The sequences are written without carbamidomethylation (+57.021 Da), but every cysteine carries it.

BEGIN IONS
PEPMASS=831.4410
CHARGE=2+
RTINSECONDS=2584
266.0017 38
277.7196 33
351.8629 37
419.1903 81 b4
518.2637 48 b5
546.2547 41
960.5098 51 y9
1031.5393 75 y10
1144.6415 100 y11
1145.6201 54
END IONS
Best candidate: DVFGVLAQDVVDSVAK
Estimated confidence: 90%
Molecular formula: C74H120N18O25; Calculated monoisotopic mass: 1660.8672 Da; From protein: PD-(D/E)XK motif protein (MXAN_3603, Q1D6D2); Taxon: Myxococcus xanthus; Residues whose order the peaks leave open: D1-G4, Q8-K16

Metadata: In terms of species, the sample is from Myxococcus xanthus. Sample conditions: material: cells; treatment: biotin 100 µM and cephalexin 35 µg/ml; time: 4 h; medium: 1% CTT liquid medium; extract: streptavidin enrichment of biotinylated proteins, on-bead tryptic digest. Cleaved with trypsin. For these measurements the instrument was Orbitrap Exploris 480 and fragmentation was done by HCD.